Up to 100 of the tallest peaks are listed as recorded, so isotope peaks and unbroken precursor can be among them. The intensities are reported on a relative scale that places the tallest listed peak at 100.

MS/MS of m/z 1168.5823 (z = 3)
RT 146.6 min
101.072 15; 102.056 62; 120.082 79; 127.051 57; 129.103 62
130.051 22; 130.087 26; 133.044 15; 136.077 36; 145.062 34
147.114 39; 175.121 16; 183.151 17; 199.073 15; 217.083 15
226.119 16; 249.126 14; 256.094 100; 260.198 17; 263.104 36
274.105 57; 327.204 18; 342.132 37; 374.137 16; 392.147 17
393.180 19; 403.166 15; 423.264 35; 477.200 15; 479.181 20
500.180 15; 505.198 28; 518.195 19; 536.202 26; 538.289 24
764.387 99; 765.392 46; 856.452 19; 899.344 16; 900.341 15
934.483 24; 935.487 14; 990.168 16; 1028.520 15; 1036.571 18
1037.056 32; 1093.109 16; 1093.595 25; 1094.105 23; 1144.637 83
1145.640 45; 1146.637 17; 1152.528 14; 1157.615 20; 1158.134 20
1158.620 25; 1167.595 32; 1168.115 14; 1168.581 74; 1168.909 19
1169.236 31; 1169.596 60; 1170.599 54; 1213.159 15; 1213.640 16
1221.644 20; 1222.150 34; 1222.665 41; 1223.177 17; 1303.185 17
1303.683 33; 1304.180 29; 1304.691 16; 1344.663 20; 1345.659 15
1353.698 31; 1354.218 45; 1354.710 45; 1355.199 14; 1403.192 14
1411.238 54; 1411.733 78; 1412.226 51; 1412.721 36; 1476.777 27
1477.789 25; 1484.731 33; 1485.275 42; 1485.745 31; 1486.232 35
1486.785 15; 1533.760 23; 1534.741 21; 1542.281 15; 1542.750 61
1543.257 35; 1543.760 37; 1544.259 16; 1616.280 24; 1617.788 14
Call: GSEFDFDTYQEIINRPDGFKPLGLPEDYIK, probability 0.99
Chemical formula: C161H235N37O51
Backbone bonds with an ion: 18 of 29
Taxon: Candida albicans
Observed mass: 3502.725 Da
Order taken from the database: G1-S2, I13-K20, P21-L22, G23-L24, P25-E26
Assignments: y(1) at 147.114; y(2) at 260.198; y(3) at 423.264; y(4) at 538.289; y(6) at 764.387; y(8) at 934.483; y(10) at 1144.637; y(18)(2+) at 1036.571; y(19)(2+) at 1093.109; y(20)(2+) at 1157.615; y(21)(2+) at 1221.644; y(22)(2+) at 1303.185; y(23)(2+) at 1353.698; y(24)(2+) at 1411.238; y(26)(2+) at 1542.281; b(2) at 145.062; b(3) at 274.105; b(5) at 536.202; b(8) at 899.344; y(1)-18 at 129.103; y(1)-17 at 130.087; y(21)-17(2+) at 1213.159; y(26)-17(2+) at 1533.760; b(2)-18 at 127.051; b(3)-18 at 256.094; b(4)-18 at 403.166; b(5)-18 at 518.195; precursor(3+) at 1168.581; int SE-18 at 199.073; int SE at 217.083; int FD at 263.104; int PED at 342.132; int EFD-18 at 374.137; int EFD at 392.147; int TYQ at 393.180; int SEFD at 479.181; int PEDY at 505.198; immonium Q at 101.072; immonium E at 102.056; immonium F at 120.082; immonium Y at 136.077; y(6) isotope at 765.392; b(8) isotope at 900.341; y(8) isotope at 935.487; y(10) isotope at 1145.640; y(10) 2nd isotope at 1146.637; precursor(3+) isotope at 1168.909; precursor(3+) 2nd isotope at 1169.236; y(21)(2+) isotope at 1222.150; y(22)(2+) isotope at 1303.683; y(22)(2+) 2nd isotope at 1304.180; y(22)(2+) 3rd isotope at 1304.691; y(24)(2+) isotope at 1411.733; y(24)(2+) 2nd isotope at 1412.226; y(24)(2+) 3rd isotope at 1412.721

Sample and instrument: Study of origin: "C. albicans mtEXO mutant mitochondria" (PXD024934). Source species: Candida albicans. Sample conditions: material: isolated mitochondria; extract: FASP trypsin digest. Digestion was done with trypsin. Run on LTQ Orbitrap Elite, fragmented with HCD.